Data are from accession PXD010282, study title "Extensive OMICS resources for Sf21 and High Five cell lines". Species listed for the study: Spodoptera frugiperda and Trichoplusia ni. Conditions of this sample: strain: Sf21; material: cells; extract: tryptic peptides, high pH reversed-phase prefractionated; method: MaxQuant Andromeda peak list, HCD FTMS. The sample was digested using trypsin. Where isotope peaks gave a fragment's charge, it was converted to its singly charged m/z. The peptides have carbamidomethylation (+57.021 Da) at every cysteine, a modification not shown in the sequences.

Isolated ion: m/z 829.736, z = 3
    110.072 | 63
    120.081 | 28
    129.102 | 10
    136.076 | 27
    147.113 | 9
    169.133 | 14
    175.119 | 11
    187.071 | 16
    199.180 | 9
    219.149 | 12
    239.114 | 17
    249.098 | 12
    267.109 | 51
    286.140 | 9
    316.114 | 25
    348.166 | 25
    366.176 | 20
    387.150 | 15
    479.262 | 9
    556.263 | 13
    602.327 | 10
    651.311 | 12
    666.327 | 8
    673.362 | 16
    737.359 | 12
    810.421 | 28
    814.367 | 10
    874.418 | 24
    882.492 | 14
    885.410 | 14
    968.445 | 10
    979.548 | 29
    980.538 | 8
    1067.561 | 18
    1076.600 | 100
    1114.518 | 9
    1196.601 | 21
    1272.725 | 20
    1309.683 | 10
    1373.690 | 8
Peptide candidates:
1) HEVIGDYATQIESGIHASSLGM[Oxidation]R | 99%
Modifications: oxidation on M22; Chemical formula: C105H167N31O37S; Monoisotopic mass: 2486.1860 Da; Matched intensity: 58%; Backbone bonds with an ion: 11 of 22
Peak labels: 110.072 imm(H) | 136.076 imm(Y) | 175.119 y1 | 239.114 a2 | 249.098 b2-H2O | 267.109 b2 | 286.140 int. IGD | 348.166 b3-H2O | 366.176 b3 | 479.262 b4 | 602.327 y6-CH4SO | 651.311 b6 | 666.327 y6 | 673.362 y7-CH4SO | 737.359 y7 | 810.421 y8-CH4SO | 814.367 b7 | 874.418 y8 | 885.410 b8 | 968.445 b9-H2O | 1067.561 y11-CH4SO | 1114.518 b10 | 1196.601 y12-CH4SO | 1309.683 y13-CH4SO | 1373.690 y13